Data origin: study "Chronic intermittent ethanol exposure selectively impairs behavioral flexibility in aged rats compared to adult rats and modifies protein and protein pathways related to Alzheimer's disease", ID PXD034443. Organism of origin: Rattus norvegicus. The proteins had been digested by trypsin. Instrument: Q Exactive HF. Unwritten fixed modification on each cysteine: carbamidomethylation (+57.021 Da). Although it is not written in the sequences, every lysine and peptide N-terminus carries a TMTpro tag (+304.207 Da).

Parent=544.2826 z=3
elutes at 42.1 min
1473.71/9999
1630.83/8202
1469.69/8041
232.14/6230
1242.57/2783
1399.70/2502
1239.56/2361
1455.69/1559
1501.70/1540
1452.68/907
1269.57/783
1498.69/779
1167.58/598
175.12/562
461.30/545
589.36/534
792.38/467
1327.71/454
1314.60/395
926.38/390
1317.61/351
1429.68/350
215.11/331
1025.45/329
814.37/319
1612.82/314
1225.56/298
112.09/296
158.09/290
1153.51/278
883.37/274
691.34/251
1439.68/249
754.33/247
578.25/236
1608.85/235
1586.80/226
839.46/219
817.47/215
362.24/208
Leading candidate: GVQVETISSGDGR with a sodium ion in place of a proton (+21.982 Da); the site is not settled
Confidence: high, 90%
Protein's organism: Rattus norvegicus
Observed mass: 1629.826 Da
What each peak is: 112.09 [imm. R-NH3]; 158.09 [y1-NH3]; 175.12 [y1]; 215.11 [y2-NH3]; 232.14 [y2]; 362.24 [b1]; 461.30 [b2]; 578.25 [y6]; 589.36 [b3]; 691.34 [y7]; 792.38 [y8]; 839.46 [b5]; 926.38 [y9-NH3]; 1025.45 [y10-NH3]; 1153.51 [y11-NH3]; 1399.70 [b11]; 1630.83 [precursor]